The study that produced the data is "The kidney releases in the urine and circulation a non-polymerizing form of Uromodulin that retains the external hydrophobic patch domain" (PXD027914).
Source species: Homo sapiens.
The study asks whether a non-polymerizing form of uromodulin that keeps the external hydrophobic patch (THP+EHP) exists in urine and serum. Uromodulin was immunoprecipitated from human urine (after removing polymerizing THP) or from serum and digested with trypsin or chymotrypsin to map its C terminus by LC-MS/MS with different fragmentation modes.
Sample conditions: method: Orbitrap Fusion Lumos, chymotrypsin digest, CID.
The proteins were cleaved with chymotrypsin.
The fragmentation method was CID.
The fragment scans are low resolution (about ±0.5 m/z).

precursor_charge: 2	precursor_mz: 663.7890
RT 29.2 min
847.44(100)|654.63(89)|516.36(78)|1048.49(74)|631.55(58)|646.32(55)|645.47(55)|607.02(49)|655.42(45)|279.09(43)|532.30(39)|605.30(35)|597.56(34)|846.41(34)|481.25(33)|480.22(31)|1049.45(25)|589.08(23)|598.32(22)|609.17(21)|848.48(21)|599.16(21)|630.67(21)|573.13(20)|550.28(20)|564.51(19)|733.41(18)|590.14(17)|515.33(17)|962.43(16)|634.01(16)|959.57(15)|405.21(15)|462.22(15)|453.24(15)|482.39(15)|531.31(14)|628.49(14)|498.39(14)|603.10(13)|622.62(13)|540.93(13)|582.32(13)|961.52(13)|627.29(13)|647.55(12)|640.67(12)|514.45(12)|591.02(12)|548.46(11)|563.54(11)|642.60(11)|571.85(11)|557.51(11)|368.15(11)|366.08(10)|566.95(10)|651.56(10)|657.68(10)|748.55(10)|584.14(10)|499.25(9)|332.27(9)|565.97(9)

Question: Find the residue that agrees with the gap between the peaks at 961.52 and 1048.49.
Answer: Gap of 86.97 observed, consistent with residue mass 87.03 for serine (S).

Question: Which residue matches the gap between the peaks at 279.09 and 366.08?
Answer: A residue mass of 87.03, that of serine (S), matches the observed gap of 86.99.

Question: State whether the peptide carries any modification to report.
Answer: Nope.

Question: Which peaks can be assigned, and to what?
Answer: y2 279.09, y3 366.08, b5-H2O or y4-H2O 462.22, y4 or b5 480.22, b9++ 481.25, y10++ 607.02, precursor-H2O++ 654.63, b7 733.41, y7 847.44, y7 M+1 848.48, b9 961.52, y8 962.43, b10 1048.49, b10 M+1 1049.45

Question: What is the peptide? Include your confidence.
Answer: GGSYDPRNNSPY - 0.99

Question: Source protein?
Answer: Fibrinogen alpha chain (FGA, P02671), residues 824 to 835.

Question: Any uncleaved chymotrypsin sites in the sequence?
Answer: 1 left uncut: after Y4.

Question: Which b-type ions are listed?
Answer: b7, b9 and b10.

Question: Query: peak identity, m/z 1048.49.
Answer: mz=1048.49; ion=b10; description=the first 10 residues (GGSYDPRNNS), charge 1+